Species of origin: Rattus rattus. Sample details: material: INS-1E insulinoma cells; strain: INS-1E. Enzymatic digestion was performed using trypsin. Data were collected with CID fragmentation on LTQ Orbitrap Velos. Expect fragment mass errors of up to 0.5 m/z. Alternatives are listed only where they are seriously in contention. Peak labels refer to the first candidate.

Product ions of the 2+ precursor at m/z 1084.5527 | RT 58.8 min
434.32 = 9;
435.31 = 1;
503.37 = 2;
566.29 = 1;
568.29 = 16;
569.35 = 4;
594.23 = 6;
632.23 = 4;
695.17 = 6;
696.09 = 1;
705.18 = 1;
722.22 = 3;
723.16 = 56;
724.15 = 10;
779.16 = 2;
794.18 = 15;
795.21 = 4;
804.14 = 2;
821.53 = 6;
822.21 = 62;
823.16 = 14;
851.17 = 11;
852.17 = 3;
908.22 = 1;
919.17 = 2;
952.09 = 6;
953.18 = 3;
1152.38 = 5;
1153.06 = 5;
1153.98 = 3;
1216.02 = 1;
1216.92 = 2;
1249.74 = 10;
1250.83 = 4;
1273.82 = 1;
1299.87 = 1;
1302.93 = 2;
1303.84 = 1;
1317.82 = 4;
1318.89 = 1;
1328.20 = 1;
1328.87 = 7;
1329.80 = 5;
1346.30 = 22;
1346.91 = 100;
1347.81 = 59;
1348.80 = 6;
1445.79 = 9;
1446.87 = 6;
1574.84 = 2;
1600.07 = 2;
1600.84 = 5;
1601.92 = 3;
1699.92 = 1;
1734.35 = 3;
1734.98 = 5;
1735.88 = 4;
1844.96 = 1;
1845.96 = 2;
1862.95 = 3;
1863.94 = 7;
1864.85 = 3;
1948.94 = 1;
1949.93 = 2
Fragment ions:
- 568.29: y(4)
- 851.17: y(7) +PAD
- 1152.38: y(10) +SLT
- 1249.74: y(11) +P
- 1346.91: y(12) +P
- 1445.79: y(13) +V
- 1574.84: y(14) +E
- 1734.98: y(15) +C[Carbamidomethyl]
- 434.32: b(1) +[iTRAQ8plex]-E
- 594.23: b(2) +C[Carbamidomethyl]
- 723.16: b(3) +E
- 822.21: b(4) +V
- 1317.82: b(9)
- 1600.84: b(12) +PAD
- 566.29: a(2)
- 695.17: a(3)
- 794.18: a(4)
- 435.31: b(1) iso1
- 569.35: y(4) iso1
- 724.15: b(3) iso1
- 823.16: b(4) iso1
- 852.17: y(7) iso1
- 1250.83: y(11) iso1
- 1318.89: b(9) iso1
- 1347.81: y(12) iso1
- 1446.87: y(13) iso1
- 1601.92: b(12) iso1
- 1735.88: y(15) iso1
Match: [iTRAQ8plex]-EC[Carbamidomethyl]EVPPSLTPADVFFR (confident)
Modifications: an iTRAQ 8-plex tag on the N-terminus and carbamidomethylation on C2
Molecular formula: C91[13C]7H150N23[15N]O29S
Calculated mass: 2167.0926 Da
Share of listed intensity explained: 78%
Backbone bonds with an ion: 8 of 15
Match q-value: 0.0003
Order not fixed by the main ion series: S7-T9, P10-D12, V13-R16